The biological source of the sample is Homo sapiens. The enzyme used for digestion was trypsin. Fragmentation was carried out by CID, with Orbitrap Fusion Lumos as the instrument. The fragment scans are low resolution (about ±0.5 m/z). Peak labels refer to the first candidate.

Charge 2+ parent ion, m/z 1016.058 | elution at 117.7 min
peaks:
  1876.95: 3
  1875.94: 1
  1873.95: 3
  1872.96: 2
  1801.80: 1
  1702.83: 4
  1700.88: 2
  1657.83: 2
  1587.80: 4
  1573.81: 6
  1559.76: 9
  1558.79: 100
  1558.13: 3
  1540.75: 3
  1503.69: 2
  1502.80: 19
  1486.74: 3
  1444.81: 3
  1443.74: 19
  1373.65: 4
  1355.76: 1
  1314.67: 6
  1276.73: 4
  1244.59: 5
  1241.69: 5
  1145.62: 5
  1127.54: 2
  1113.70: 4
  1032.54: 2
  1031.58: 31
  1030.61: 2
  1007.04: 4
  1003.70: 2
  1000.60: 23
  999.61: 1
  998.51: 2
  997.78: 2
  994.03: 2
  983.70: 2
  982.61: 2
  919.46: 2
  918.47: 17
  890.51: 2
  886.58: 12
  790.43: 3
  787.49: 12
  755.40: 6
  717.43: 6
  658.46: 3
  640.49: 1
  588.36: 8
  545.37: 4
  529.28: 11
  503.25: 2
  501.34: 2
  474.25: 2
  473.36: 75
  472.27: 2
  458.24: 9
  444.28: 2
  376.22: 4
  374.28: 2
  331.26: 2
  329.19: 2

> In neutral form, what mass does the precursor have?
The neutral mass is 2030.101 Da, from (m/z − 1.00728) × 2.

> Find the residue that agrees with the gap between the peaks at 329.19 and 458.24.
Gap 129.05: glutamate (E), residue mass 129.04.

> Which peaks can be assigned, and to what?
* 376.22 = y1 +K[TMT6plex]
* 473.36 = y2 +P
* 588.36 = y3 +D
* 790.43 = y5 +SD
* 1000.60 = y7 +PI
* 1113.70 = y8 +I
* 1276.73 = y9 +Y
* 1502.80 = y11 +PE
* 1573.81 = y12 +A
* 787.49 = y12 2+
* 1702.83 = y13 +E
* 329.19 = b1 +[TMT6plex]-V
* 458.24 = b2 +E
* 529.28 = b3 +A
* 755.40 = b5 +PE
* 918.47 = b6 +Y
* 1031.58 = b7 +I
* 1241.69 = b9 +PI
* 1443.74 = b11 +SD
* 1558.79 = b12 +D
* 886.58 = y6-NH3
* 1540.75 = b12-H2O
* 501.34 = a3
* 1007.04 = precursor-H2O 2+
* 474.25 = y2 13C
* 919.46 = b6 13C
* 1032.54 = b7 13C
* 1444.81 = b11 13C
* 1503.69 = y11 13C
* 1559.76 = b12 13C

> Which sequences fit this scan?
[TMT6plex]-VEAPEYIPISDDPK[TMT6plex]
Estimated probability: 99%

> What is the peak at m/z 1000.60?
m/z 1000.60 is labelled y7, which refers to the last 7 residues (PISDDPK), charge 1+.

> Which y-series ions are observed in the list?
y1, y2, y3, y5, y7, y8, y9, y11, y12 and y13.

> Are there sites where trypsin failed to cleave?
No missed sites.

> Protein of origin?
Lysine-rich nucleolar protein 1 (KNOP1, Q1ED39), residues 250 to 263.